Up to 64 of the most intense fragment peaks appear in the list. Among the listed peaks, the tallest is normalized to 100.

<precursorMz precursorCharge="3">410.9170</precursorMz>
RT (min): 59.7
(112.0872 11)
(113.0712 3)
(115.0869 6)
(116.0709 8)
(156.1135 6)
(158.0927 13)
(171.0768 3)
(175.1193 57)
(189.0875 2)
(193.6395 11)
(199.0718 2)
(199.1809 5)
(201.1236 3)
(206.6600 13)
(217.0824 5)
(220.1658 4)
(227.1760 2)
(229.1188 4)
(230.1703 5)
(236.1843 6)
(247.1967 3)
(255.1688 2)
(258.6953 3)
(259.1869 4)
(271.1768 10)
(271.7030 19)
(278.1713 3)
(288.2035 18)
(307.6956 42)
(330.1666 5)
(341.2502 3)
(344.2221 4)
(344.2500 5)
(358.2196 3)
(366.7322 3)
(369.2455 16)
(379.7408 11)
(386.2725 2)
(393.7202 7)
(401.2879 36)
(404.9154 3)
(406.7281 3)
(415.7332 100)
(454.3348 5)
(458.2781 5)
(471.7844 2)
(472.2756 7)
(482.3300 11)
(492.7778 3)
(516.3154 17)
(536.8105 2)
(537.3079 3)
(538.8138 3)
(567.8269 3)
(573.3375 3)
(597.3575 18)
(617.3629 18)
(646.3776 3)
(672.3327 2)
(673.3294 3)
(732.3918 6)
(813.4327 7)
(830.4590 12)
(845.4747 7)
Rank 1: (tmt)-RLDTDLLR [0.99]
Modified residues: a TMT 6/10/11-plex tag on the N-terminus
Share of listed intensity explained: 72%
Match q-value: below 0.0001
Labelled peaks:
- 415.7332: b5++
- 175.1193: y1
- 307.6956: b3++
- 401.2879: y3
- 617.3629: y5
- 288.2035: y2
- 597.3575: b3-NH3
- 516.3154: y4
- 158.0927: y1-NH3
- 830.4590: b5
- 112.0872: immonium R-NH3
- 482.3300: b2-NH3
- 193.6395: b1++
- 271.1768: y2-NH3
- 472.2756: b6++
- 813.4327: b5-NH3
- 845.4747: y7
- 732.3918: y6
- 199.1809: internal LL-CO
- 217.0824: internal DT
- 230.1703: intact tag
- 330.1666: internal LDT
- 229.1188: internal LD
- 201.1236: internal LD-CO
- 404.9154: precursor-H2O+++
- 406.7281: b5-H2O++
- 358.2196: b4++
- 386.2725: b1
- 189.0875: internal DT-CO
- 227.1760: internal LL
- 199.0718: internal DT-H2O

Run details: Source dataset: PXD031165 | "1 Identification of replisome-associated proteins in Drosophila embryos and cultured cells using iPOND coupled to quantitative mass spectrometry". The sample comes from Drosophila melanogaster. Sample details: extract: iPOND streptavidin pull-down of EdU-labelled nascent chromatin; multiplexed conditions: EdU pulse and thymidine chase replicates. The enzyme used for digestion was trypsin. Dissociation method: HCD.